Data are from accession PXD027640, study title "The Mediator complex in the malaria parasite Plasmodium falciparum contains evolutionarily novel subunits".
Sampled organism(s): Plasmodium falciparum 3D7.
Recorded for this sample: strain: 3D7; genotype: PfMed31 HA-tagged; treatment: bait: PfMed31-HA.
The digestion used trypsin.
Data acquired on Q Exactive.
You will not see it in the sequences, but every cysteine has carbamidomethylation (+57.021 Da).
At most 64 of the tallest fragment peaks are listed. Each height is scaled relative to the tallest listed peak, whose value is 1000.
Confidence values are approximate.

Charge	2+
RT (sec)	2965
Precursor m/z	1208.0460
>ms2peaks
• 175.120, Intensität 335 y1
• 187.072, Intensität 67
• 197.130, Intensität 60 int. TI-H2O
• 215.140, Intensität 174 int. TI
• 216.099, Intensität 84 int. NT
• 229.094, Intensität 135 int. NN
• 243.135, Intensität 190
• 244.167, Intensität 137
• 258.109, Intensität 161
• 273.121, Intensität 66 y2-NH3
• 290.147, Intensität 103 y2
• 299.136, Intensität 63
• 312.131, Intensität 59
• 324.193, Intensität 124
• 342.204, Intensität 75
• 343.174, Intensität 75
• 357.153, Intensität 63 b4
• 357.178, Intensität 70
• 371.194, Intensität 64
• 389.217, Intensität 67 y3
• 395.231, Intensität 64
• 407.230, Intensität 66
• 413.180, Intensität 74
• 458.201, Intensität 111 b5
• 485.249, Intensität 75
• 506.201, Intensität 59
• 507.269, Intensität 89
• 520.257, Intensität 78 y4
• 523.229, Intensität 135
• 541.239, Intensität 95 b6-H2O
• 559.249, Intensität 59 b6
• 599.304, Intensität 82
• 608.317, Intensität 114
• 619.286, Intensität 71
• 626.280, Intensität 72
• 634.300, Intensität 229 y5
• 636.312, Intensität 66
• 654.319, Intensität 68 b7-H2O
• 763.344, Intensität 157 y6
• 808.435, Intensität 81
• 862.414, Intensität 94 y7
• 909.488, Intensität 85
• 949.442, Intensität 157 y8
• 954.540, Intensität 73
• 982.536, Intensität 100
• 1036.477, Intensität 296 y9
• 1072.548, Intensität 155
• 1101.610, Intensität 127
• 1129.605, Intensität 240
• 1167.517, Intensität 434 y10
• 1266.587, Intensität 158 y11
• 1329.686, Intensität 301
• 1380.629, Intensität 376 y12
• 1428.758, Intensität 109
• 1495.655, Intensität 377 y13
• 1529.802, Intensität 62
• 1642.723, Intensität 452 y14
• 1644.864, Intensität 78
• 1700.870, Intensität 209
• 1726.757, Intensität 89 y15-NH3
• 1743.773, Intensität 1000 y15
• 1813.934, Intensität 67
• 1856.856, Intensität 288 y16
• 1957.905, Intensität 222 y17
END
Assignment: GANNTTITFDNVMSSVENMVDR (99%)
Modifications: none; Precursor error: -2.8 ppm; Matched intensity: 61%; Taxon: Plasmodium falciparum; Order taken from the database: G1-N4